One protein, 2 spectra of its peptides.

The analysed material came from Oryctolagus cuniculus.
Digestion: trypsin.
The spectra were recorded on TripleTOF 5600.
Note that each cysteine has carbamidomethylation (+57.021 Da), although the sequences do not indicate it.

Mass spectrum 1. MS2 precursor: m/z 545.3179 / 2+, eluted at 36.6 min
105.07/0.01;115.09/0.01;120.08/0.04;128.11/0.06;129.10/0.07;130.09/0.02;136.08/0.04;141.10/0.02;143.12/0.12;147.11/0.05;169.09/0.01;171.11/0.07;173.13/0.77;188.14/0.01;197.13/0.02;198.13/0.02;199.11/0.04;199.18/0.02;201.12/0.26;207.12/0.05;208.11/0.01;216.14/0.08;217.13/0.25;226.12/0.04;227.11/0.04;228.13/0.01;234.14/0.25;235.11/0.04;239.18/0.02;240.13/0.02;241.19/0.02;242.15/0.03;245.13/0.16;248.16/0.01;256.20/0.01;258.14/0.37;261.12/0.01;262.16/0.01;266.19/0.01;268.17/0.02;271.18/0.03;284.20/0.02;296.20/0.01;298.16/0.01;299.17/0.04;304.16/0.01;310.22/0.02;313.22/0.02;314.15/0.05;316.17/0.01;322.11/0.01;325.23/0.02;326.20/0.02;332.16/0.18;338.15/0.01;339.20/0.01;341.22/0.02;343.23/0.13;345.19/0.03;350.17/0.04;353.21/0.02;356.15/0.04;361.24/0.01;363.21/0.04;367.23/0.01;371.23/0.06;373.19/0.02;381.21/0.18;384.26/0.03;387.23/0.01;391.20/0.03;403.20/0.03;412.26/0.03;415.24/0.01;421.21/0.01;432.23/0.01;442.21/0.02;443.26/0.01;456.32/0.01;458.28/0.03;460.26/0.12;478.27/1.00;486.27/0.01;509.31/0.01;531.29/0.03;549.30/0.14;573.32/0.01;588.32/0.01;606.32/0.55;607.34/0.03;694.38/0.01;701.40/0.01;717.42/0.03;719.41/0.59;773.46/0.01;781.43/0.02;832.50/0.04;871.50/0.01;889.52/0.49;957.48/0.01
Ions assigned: {"147.11": "y1 +K", "234.14": "y2 +S", "381.21": "y3 +F", "478.27": "y4 +P", "549.30": "y5 +A", "606.32": "y6 +G", "719.41": "y7 +I", "832.50": "y8 +I", "889.52": "y9 +G", "201.12": "b2 +SI", "258.14": "b3 +G", "371.23": "b4 +I", "129.10": "y1-H2O", "130.09": "y1-NH3", "216.14": "y2-H2O", "363.21": "y3-H2O", "460.26": "y4-H2O", "531.29": "y5-H2O", "701.40": "y7-H2O", "871.50": "y9-H2O", "240.13": "b3-H2O", "173.13": "a2", "343.23": "a4", "143.12": "internal IG-CO", "171.11": "internal IG", "217.13": "internal PF-CO", "226.12": "internal GAP", "235.11": "internal FS", "245.13": "internal PF", "284.20": "internal IGI", "316.17": "internal APF", "332.16": "internal PFS", "373.19": "internal GAPF", "403.20": "internal APFS", "120.08": "imm F"}
Putative peptide: SIGIIGAPFSK [99%]

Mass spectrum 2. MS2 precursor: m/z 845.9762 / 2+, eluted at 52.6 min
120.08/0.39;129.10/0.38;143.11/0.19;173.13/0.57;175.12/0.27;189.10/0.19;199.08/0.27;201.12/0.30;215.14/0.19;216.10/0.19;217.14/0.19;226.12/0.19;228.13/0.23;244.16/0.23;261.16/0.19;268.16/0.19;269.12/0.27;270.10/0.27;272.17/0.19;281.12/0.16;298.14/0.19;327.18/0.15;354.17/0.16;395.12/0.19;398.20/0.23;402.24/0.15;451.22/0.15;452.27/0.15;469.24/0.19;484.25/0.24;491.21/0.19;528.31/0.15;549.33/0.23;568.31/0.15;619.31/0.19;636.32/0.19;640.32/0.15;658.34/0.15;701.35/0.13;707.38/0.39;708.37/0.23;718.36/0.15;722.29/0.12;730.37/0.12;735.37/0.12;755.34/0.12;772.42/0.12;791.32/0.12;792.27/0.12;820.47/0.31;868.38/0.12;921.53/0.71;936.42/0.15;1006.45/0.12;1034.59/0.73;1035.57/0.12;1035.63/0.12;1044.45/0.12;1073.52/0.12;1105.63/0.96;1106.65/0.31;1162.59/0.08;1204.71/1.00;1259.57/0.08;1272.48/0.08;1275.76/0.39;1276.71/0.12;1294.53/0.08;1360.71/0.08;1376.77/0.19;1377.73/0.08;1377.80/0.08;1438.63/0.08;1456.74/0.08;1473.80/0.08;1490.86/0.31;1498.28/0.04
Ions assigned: {"175.12": "y1 +R", "707.38": "y7", "820.47": "y8 +L", "921.53": "y9 +T", "1034.59": "y10 +L", "1105.63": "y11 +A", "1204.71": "y12 +V", "1275.76": "y13 +A", "1376.77": "y14 +T", "1490.86": "y15 +N", "201.12": "b2 +TV", "619.31": "y6-NH3", "1473.80": "y15-NH3", "298.14": "b3-NH3", "398.20": "b4-H2O", "469.24": "b5-H2O", "568.31": "b6-H2O", "640.32": "b7-NH3", "173.13": "a2", "216.10": "internal NT", "228.13": "internal GVA"}
Putative peptide: TVNTAVALTLASFGVAR [99%]

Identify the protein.
Arginase-1 (ARG1, Q95KM0).

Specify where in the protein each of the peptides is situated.
SIGIIGAPFSK (7-17), TVNTAVALTLASFGVAR (292-308).

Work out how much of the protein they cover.
Of 322 residues, they cover 28 (9%).